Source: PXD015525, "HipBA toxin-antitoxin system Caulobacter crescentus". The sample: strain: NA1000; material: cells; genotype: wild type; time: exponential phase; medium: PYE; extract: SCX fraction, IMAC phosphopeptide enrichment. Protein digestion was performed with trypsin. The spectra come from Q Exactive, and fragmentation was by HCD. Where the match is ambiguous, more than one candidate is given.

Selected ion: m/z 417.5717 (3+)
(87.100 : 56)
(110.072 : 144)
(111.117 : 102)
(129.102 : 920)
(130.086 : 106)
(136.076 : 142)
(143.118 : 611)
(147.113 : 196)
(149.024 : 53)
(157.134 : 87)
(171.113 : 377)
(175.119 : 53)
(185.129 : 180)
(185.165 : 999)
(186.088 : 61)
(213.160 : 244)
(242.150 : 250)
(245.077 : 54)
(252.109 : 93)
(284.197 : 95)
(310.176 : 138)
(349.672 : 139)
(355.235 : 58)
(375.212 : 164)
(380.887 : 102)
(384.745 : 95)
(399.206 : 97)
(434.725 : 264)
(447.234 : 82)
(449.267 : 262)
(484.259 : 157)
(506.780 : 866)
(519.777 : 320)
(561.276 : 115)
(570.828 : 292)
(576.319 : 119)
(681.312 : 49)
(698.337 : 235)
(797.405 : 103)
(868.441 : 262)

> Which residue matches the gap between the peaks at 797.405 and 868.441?
The match is alanine (A): gap 71.036, residue mass 71.037.

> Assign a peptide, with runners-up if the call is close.
1) VLAVAVHNHYK (prob. 99%)

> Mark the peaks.
immonium H 110.072; y1-H2O 129.102; y1-NH3 130.086; immonium Y 136.076; internal-AV-CO 143.118; y1 147.113; internal-LA-CO 157.134; internal-AV 171.113; internal-LA 185.129; a2 185.165; b2 213.160; internal-AVA 242.150; internal-HN 252.109; b3 284.197; y2 310.176; y5 2+ 349.672; internal-LAVA 355.235; y6 2+ 399.206; y7 2+ 434.725; y3 447.234; y8 2+ 484.259; y9 2+ 519.777; y4 561.276; y10 2+ 576.319; y5-NH3 681.312; y5 698.337; y6 797.405; y7 868.441

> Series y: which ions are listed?
y1, y2, y3, y4, y5, y6, y7, y8, y9 and y10.

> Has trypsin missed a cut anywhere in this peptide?
None present.

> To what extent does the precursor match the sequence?
The m/z should be 417.5717 in theory, so the error is +0.1 ppm.